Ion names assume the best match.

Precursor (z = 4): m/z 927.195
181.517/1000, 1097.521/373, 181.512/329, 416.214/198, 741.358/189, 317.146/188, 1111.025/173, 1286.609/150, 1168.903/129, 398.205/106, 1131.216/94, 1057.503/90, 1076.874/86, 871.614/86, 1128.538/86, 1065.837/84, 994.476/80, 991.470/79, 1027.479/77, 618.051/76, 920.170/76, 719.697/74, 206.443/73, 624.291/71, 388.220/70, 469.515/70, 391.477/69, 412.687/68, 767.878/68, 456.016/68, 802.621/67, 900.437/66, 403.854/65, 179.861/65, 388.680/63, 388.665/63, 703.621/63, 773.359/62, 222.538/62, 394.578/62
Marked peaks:
mz,ion
773.359,y7
1057.503,y11
1128.538,y12 +A
1286.609,y14 +SA
991.470,y21++
1111.025,y24++ +PAA
1097.521,y34+++
317.146,b4
416.214,b5 +V
398.205,b5-H2O
388.220,a5
Peptide call: TSGAVPAAGMHLYTQPAAGYSTTSVSAAAAAAAAHMGMR [about even, 60%]
Neutral mass: 3704.751 Da

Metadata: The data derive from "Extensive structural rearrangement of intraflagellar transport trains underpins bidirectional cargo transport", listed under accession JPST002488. The biological material was derived from Chlamydomonas reinhardtii. Digest: trypsin. Acquired on Orbitrap Eclipse.